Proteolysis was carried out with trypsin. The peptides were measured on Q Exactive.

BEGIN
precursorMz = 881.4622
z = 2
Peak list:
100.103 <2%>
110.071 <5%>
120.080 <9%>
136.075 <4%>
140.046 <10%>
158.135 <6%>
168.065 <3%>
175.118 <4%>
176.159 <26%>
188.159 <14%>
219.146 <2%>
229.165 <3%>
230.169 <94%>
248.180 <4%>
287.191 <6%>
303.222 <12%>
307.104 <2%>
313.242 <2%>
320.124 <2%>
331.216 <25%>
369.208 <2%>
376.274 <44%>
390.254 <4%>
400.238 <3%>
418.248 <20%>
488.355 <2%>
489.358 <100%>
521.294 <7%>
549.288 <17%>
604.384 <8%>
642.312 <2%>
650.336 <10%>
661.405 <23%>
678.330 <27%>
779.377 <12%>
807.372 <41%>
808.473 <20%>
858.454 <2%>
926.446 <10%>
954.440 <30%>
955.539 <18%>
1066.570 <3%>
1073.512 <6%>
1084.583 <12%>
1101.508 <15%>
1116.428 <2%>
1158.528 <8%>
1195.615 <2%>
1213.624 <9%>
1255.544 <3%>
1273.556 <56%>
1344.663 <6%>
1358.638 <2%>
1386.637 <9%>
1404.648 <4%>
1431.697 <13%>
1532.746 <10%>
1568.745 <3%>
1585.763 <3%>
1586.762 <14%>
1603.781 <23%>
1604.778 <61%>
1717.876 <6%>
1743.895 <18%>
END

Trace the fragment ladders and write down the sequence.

The neutral mass calculated from the precursor m/z 881.4622 and charge 2+ is 1760.910 Da.

With water plus a proton (19.018) as the starting point, the y ladder from the C-terminus reads:
y1 376.274: +357.256 = K(+229.16)
y2 489.358: +113.084 = L/I
y3 604.384: +115.026 = D
y4 661.405: +57.021 = G
y5 808.473: +147.068 = F
y6 955.539: +147.066 = F
y7 1084.583: +129.044 = E
y8 1213.624: +129.041 = E
y9 1344.663: +131.039 = M
y10 1431.697: +87.034 = S
Final y -> MH+: 330.22 = T with the terminal +229.16

In the b series, reading runs from the N-terminus and begins at a proton (1.007):
b1 331.216: +330.209 = T with the terminal +229.16
b2 418.248: +87.032 = S
b3 549.288: +131.040 = M
b4 678.330: +129.042 = E
b5 807.372: +129.042 = E
b6 954.440: +147.068 = F
b7 1101.508: +147.068 = F
b8 1158.528: +57.020 = G
b9 1273.556: +115.028 = D
b10 1386.637: +113.081 = L/I
Between the last b ion and the whole peptide (MH+ - H2O): 357.27 = K(+229.16)

This spectrum was matched to [+229.1629]-TSMEEFFGDLK[+229.1629], which has a computed mass of 1760.906 Da. The ladders do not distinguish L from I.

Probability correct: 99%
Ion assignments: 120.08 immonium F, 230.17 cleaved tag, 303.22 a1, 320.12 int. FGD, 331.22 b1, 376.27 y1, 390.25 a2, 400.24 b2-H2O, 418.25 b2, 489.36 y2, 521.29 a3, 549.29 b3, 604.38 y3, 650.34 a4, 661.41 y4, 678.33 b4, 779.38 a5, 807.37 b5, 808.47 y5, 926.45 a6, 954.44 b6, 955.54 y6, 1066.57 y7-H2O, 1073.51 a7, 1084.58 y7, 1101.51 b7, 1158.53 b8, 1195.62 y8-H2O, 1213.62 y8, 1255.54 b9-H2O, 1273.56 b9, 1344.66 y9, 1358.64 a10, 1386.64 b10, 1431.70 y10